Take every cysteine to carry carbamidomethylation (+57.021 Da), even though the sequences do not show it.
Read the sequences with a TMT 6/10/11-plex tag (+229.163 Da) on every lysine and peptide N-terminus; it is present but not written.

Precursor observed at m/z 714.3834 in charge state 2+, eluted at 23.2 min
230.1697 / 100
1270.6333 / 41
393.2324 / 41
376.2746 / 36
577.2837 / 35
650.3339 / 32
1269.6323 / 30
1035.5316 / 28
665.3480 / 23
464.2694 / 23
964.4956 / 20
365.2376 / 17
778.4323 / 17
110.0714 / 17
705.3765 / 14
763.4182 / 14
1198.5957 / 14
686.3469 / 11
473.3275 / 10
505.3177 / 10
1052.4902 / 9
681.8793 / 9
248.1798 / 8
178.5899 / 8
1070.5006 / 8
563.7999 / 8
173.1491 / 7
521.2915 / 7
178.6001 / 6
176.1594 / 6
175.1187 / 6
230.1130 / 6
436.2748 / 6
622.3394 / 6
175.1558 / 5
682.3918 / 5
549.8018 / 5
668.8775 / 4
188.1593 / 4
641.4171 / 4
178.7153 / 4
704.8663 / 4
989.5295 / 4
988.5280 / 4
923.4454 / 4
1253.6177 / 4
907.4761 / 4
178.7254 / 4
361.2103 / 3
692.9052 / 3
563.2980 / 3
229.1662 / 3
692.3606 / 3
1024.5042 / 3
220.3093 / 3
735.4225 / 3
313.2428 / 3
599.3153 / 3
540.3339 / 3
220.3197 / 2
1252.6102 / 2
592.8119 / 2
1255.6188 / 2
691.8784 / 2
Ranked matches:
1. YAGEICEK	secure
PTMs: only the fixed ones; Calculated monoisotopic mass: 1426.7532 Da; Precursor error: -0.7 ppm; Intensity explained: 56%; Bonds covered: 7 of 7; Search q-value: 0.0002; From protein: Proline--tRNA ligase (proS, A0A6P1ZGF5); Order not fixed by the main ion series: none
Annotation: cleaved tag at 230.1697, a1 at 365.2376, y1 at 376.2746, b1 at 393.2324, a2 at 436.2748, b2 at 464.2694, y2 at 505.3177, b3 at 521.2915, a4 at 622.3394, b4 at 650.3339, y3 at 665.3480, prec-H2O++ at 705.3765, a5 at 735.4225, b5 at 763.4182, y4 at 778.4323, y5 at 907.4761, b6 at 923.4454, y6 at 964.4956, y7 at 1035.5316, b7 at 1052.4902

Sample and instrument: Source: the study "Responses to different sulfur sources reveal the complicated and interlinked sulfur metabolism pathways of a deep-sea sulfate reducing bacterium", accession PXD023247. In terms of species, the sample is from Oceanidesulfovibrio marinus. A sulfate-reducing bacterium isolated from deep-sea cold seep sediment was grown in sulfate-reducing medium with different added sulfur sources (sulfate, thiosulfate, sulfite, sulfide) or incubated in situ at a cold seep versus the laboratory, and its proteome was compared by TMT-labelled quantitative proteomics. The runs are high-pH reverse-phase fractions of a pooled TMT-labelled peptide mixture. Sample details: run type: fraction series; strain: CS1; material: cells. The digest was prepared with trypsin. The spectra come from Q Exactive Plus, and fragmentation was by HCD.